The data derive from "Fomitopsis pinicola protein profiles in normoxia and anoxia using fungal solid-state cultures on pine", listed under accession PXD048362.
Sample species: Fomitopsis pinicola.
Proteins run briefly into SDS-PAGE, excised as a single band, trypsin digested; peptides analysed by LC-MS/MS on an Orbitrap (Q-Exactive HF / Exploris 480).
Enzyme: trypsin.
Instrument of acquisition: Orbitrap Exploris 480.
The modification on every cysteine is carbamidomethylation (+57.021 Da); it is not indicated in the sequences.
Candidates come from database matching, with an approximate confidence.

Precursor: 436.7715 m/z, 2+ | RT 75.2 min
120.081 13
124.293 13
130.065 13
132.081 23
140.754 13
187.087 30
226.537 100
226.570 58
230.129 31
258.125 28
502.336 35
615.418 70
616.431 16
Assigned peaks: y4 502.336, y5 615.418, b2 258.125, a2 230.129
Ranking:
1. AWLTLLR: 65%
Measured neutral mass: 871.528 Da